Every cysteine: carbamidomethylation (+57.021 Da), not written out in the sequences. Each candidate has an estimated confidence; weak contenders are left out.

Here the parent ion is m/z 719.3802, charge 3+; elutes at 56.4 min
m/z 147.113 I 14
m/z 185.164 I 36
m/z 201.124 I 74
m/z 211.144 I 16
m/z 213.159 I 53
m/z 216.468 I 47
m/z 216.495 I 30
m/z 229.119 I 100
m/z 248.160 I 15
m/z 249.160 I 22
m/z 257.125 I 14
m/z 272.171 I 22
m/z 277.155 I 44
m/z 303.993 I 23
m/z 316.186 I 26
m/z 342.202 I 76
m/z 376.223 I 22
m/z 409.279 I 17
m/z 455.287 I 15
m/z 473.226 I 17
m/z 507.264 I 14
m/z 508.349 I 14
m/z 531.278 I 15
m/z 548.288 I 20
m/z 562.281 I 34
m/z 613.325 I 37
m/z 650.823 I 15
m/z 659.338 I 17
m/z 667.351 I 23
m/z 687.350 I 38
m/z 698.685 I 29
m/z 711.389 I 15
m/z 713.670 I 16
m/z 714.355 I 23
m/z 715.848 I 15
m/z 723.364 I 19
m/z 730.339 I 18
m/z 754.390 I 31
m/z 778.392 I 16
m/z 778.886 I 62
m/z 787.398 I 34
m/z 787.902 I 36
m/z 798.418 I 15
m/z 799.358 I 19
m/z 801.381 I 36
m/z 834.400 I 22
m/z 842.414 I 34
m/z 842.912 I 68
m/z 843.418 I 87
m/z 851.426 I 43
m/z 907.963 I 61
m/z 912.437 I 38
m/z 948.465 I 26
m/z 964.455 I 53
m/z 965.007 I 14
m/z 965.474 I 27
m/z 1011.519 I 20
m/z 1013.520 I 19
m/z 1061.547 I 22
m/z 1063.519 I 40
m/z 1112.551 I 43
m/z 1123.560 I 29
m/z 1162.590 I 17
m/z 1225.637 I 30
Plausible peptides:
* DLLLQQQQQLGHGGPEAAPR - 0.99
Molecular formula: C92H150N30O30
Calculated monoisotopic mass: 2155.1134 Da
Explained intensity: 46%
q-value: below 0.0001
Measured neutral mass: 2155.119 Da
What each peak is: 201.124 is a2, 229.119 is b2, 272.171 is y2, 342.202 is b3, 455.287 is b4, 531.278 is y11++, 650.823 is y13-NH3++, 659.338 is y13++, 714.355 is y14-H2O++, 723.364 is y14++, 754.390 is y8, 778.392 is y15-H2O++, 778.886 is y15-NH3++, 787.398 is y15++, 787.902 is y15++ M+1, 798.418 is b15-H2O++, 842.414 is y16-H2O++, 842.912 is y16-NH3++, 843.418 is y16-NH3++ M+1, 851.426 is y16++, 907.963 is y17++, 948.465 is y10, 1061.547 is y11

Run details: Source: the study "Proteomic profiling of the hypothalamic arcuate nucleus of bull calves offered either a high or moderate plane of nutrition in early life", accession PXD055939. Source species: Bos taurus. Sample details: material: hypothalamic arcuate nucleus. The peptides come from proteins digested with trypsin. These are HCD spectra acquired on Q Exactive HF.